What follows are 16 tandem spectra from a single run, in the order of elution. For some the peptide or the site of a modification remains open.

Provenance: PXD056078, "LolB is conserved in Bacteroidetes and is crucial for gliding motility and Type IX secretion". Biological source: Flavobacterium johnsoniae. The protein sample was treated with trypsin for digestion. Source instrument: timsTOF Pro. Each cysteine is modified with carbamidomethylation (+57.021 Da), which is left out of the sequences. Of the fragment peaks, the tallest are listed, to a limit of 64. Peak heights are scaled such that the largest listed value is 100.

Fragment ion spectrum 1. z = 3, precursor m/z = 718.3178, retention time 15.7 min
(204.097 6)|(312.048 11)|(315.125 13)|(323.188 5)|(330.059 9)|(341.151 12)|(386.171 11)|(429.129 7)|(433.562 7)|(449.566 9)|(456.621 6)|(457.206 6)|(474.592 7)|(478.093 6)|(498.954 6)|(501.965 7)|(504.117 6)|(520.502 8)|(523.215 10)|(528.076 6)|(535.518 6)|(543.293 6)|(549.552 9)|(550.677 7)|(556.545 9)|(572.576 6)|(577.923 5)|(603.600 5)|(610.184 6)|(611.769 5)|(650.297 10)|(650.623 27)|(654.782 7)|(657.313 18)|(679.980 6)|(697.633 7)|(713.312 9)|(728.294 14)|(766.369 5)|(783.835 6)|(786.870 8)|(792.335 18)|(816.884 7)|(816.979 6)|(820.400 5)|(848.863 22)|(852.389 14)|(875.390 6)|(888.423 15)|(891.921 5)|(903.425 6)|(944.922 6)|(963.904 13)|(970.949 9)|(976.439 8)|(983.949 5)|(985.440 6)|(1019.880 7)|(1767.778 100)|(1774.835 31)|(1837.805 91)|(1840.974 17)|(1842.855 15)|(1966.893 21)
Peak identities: no assignments
Peptide: no peptide assigned

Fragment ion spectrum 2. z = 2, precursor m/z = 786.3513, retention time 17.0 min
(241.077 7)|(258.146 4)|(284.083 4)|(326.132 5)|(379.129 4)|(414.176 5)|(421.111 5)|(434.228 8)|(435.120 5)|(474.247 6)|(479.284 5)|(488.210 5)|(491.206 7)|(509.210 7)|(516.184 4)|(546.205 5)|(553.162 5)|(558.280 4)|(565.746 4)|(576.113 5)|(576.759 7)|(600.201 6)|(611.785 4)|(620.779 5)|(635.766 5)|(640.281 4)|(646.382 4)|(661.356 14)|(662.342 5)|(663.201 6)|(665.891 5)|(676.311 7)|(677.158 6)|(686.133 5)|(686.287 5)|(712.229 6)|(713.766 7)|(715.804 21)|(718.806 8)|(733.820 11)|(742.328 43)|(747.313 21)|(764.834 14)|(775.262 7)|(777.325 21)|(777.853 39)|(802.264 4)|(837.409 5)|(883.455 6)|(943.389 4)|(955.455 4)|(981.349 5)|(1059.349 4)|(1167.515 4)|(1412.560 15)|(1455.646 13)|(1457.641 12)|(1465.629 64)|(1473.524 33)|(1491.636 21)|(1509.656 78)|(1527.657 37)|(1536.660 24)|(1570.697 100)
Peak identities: no assignments
Peptide: no confident match

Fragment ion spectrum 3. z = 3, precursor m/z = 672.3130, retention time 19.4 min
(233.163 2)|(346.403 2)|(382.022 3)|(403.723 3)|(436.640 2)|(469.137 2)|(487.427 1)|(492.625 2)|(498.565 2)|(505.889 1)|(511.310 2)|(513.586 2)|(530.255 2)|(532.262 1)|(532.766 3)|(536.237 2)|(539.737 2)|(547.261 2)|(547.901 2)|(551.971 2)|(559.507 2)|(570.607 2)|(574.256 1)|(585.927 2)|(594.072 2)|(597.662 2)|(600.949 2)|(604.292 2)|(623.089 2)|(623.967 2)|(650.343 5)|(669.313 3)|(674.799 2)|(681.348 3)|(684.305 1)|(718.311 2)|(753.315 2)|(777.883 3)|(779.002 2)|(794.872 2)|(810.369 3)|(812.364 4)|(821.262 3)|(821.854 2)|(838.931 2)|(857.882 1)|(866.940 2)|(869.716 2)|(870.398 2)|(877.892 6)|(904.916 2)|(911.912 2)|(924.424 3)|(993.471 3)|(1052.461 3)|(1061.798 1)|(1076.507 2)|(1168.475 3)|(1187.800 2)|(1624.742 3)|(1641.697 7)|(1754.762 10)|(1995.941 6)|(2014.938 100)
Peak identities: no assignments
Peptide: no peptide assigned

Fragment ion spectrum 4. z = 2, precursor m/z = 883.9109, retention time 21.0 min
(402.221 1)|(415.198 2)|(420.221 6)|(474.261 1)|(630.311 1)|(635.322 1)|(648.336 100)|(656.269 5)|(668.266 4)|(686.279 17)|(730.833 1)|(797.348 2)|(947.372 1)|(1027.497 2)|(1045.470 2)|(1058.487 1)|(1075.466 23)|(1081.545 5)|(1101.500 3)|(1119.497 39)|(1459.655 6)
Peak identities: no assignments
Peptide: not identified

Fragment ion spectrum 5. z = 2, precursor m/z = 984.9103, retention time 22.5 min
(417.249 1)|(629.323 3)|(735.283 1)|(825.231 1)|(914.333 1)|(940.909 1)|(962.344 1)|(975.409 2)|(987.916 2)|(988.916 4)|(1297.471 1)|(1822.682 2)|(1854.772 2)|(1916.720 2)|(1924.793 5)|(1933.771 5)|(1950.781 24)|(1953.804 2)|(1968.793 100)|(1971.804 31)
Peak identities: no assignments
Peptide: no peptide assigned

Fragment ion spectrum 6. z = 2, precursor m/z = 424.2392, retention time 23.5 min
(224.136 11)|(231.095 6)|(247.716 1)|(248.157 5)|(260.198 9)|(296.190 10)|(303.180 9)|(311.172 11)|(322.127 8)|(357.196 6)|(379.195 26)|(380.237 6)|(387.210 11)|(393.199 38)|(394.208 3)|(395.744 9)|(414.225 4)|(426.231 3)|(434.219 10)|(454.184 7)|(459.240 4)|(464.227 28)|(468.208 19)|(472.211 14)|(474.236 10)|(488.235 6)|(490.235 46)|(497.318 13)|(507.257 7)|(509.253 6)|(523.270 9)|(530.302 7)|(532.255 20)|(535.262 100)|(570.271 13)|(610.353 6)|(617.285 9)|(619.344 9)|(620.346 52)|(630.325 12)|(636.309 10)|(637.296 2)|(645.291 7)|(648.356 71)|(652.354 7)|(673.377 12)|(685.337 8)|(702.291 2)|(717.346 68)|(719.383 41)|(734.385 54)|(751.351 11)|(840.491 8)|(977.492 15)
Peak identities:
y2 +TK 248.157
y3 +M 379.195
y4 +Q 507.257
y5 +I 620.346
y6 +N 734.385
y4-NH3 490.235
y6-NH3 717.346
internal IQMT 474.236
Peptide: LNIQMTK, 85%

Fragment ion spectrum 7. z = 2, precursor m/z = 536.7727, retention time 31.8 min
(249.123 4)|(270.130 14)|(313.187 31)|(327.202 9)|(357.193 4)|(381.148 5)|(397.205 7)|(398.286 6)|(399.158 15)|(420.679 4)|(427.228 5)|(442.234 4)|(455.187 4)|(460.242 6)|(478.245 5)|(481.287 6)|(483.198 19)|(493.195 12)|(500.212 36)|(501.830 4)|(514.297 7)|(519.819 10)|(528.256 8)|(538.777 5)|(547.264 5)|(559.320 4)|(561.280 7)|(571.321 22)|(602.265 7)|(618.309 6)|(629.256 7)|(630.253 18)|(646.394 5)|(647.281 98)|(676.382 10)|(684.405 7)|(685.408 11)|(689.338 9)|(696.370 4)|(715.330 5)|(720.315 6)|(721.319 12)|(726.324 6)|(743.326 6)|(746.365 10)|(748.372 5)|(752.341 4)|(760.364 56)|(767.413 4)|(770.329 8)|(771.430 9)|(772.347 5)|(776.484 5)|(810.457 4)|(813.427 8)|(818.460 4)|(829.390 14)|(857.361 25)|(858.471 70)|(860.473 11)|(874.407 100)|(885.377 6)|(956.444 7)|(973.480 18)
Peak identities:
y6 760.364
y7 +N 874.407
y8 +V 973.480
b3 +VVN 313.187
y4-H2O 478.245
y6-NH3 743.326
y8-NH3 956.444
b4-NH3 397.205
precursor-NH3(2+) 528.256
Peptide: VVNTYPHDK, 35%
Likely interfering peptide: TISSLGELPR (2+, m/z 536.80): y4 514.297, y5 571.321, y6 684.405, y8 858.471

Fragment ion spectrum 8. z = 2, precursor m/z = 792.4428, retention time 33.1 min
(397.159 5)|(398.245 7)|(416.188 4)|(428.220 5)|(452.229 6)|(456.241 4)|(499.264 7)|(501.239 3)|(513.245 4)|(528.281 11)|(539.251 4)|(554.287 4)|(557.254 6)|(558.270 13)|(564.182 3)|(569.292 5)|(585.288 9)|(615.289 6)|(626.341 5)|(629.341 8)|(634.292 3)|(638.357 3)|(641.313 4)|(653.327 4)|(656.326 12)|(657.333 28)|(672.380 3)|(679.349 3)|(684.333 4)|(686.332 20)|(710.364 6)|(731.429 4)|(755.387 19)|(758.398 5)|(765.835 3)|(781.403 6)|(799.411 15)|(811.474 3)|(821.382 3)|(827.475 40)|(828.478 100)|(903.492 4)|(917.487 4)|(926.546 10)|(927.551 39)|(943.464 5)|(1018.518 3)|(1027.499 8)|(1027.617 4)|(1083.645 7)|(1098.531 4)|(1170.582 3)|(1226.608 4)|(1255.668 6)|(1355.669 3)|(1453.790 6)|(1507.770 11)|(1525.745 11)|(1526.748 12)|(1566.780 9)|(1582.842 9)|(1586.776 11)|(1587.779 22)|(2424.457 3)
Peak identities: no assignments
Peptide: not identified

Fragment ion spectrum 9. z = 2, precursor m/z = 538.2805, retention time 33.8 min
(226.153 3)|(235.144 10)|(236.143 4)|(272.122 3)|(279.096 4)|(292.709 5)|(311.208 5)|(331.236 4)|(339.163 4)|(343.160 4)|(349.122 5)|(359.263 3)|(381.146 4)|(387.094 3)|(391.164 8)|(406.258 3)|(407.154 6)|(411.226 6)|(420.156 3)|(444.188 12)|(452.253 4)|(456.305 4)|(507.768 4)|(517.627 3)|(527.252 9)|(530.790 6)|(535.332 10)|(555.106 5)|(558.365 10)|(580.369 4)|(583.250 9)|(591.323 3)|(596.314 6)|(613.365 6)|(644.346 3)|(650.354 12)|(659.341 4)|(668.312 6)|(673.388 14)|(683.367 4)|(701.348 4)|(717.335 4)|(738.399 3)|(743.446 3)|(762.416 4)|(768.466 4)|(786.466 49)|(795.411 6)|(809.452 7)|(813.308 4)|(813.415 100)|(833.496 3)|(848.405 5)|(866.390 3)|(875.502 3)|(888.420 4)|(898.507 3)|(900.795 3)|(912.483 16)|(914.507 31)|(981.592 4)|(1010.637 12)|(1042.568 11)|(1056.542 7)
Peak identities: no assignments
Peptide: no confident match

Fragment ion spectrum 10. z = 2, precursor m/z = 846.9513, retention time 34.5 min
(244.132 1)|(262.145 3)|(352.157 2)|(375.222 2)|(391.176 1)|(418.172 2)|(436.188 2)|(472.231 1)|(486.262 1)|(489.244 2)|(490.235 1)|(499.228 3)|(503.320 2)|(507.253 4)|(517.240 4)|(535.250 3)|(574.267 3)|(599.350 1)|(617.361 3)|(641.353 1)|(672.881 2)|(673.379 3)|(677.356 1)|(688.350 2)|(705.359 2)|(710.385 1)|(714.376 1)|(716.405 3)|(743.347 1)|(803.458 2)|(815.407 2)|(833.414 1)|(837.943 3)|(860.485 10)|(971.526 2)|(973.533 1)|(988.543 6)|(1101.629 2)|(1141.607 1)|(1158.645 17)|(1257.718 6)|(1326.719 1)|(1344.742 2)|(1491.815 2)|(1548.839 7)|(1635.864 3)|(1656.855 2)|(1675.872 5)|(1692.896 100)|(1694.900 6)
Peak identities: no assignments
Peptide: no peptide assigned

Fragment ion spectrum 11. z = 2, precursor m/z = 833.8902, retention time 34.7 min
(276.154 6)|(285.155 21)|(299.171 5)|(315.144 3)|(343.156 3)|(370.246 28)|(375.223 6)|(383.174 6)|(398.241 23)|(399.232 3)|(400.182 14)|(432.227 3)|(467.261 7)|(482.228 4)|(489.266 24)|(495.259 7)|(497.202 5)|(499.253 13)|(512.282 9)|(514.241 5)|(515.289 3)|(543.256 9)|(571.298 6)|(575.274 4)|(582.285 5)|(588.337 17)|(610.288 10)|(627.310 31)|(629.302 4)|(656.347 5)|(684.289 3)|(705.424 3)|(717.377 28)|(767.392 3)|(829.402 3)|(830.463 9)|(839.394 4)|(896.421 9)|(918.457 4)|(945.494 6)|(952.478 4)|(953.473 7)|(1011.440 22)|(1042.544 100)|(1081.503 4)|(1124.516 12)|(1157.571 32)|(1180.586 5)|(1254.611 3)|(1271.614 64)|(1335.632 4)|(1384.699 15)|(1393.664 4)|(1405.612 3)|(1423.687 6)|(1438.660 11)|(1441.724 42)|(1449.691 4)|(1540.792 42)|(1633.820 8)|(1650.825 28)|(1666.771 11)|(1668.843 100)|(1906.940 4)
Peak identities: no assignments
Peptide: unidentified

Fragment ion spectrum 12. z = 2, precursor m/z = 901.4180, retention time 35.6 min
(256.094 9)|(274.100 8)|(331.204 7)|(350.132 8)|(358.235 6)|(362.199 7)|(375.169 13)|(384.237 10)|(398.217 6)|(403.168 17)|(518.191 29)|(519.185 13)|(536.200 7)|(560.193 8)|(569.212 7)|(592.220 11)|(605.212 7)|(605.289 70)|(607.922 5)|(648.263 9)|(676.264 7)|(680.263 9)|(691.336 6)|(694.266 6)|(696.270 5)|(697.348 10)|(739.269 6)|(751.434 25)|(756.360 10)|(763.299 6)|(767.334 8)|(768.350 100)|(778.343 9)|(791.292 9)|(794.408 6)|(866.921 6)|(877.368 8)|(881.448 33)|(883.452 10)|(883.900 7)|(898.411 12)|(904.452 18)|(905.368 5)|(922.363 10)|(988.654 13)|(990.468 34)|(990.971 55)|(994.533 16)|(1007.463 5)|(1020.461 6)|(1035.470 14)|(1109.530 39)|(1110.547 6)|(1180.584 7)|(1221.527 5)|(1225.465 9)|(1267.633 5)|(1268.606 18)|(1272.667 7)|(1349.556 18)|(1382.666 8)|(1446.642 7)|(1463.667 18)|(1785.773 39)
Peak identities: no assignments
Peptide: unassigned

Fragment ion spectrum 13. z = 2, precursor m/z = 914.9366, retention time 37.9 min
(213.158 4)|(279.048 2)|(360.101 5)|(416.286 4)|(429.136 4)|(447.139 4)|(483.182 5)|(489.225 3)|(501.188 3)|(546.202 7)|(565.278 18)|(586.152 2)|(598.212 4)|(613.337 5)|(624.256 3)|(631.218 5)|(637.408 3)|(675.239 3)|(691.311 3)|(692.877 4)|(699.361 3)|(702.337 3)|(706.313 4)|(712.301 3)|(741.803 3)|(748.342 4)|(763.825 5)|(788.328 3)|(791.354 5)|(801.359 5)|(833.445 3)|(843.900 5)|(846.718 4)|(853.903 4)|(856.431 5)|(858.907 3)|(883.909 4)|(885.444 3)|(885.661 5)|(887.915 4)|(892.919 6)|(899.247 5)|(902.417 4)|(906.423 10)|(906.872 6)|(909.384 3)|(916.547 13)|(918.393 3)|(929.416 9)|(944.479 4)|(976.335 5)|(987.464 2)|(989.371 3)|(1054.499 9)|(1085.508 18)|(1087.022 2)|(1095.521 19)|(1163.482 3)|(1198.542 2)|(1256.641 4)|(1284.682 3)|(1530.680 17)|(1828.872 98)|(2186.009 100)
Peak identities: no assignments
Peptide: unknown

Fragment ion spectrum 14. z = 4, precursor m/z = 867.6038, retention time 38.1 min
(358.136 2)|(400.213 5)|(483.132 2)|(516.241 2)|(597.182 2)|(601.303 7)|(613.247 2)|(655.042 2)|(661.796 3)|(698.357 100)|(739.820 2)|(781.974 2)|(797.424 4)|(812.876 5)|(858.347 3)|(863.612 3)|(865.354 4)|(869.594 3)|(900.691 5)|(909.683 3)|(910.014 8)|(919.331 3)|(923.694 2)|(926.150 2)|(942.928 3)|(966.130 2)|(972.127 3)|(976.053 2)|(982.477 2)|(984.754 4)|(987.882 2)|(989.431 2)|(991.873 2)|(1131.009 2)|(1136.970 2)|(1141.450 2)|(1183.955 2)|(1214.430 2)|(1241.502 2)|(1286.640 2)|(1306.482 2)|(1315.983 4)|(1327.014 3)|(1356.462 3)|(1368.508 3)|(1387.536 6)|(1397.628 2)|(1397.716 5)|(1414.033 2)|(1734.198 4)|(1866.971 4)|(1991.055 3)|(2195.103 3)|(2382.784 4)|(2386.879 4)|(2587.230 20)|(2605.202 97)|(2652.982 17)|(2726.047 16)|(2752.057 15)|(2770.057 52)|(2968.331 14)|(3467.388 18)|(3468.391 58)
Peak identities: no assignments
Peptide: no peptide assigned

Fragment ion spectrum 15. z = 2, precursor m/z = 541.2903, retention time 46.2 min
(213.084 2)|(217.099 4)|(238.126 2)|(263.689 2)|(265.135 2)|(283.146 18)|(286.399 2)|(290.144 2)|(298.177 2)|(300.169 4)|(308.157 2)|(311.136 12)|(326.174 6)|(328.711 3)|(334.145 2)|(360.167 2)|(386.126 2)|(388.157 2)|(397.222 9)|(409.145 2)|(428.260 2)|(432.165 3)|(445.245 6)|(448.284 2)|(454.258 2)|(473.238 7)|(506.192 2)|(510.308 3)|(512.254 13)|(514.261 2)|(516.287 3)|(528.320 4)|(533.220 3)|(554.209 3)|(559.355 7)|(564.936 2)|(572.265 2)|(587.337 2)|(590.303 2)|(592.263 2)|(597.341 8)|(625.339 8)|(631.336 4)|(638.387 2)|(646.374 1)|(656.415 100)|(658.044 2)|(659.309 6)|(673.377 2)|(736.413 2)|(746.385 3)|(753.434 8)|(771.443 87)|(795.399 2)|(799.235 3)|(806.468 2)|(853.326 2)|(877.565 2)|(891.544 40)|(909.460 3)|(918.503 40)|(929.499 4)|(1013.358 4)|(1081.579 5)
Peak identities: no assignments
Peptide: not identified

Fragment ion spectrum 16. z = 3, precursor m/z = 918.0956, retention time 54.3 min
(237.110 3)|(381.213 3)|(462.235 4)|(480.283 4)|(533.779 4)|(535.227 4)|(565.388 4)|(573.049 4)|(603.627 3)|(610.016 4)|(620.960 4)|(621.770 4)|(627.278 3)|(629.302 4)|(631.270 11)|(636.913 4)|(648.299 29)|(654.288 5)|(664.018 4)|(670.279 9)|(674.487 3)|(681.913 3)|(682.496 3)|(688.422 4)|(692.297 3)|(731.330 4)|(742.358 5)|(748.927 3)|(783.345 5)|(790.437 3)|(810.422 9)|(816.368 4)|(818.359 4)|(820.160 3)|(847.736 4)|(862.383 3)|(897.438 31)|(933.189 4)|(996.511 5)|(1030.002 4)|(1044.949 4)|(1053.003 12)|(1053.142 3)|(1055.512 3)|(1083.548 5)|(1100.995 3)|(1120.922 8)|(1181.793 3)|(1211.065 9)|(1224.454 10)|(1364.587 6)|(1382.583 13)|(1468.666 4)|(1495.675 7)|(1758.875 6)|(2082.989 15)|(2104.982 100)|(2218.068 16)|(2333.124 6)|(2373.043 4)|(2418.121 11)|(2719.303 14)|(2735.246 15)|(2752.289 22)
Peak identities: no assignments
Peptide: unidentified